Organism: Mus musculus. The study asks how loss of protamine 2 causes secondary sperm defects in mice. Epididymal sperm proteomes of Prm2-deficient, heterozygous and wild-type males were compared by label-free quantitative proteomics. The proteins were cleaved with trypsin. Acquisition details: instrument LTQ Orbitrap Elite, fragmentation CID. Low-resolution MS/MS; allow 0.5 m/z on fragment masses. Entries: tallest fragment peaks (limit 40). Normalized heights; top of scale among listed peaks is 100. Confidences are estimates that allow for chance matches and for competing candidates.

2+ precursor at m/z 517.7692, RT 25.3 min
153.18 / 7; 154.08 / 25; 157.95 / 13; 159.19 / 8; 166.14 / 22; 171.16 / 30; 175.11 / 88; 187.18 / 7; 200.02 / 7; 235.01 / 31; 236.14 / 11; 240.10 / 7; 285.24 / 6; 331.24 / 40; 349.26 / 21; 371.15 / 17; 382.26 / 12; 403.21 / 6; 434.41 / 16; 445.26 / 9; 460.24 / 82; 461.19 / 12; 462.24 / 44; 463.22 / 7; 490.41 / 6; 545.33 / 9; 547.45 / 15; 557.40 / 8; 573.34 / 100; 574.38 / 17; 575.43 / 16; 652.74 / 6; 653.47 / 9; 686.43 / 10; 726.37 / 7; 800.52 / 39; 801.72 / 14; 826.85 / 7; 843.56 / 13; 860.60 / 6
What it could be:
1. SM(+15.99)NLIEGVR (99%)
Monoisotopic mass: 1033.5226 Da
Error: +1.2 ppm
Bond coverage: 6 of 8
Neutral mass: 1033.524 Da
Order not fixed by the main ion series: S1-M2, G7-V8
Fragment assignments: 175.11 is y1; 331.24 is y3; 460.24 is y4; 573.34 is y5; 686.43 is y6; 800.52 is y7; 235.01 is b2; 349.26 is b3; 462.24 is b4; 860.60 is b8; 445.26 is b4-17; 557.40 is b5-18; 461.19 is y4+i; 463.22 is b4+i; 574.38 is y5+i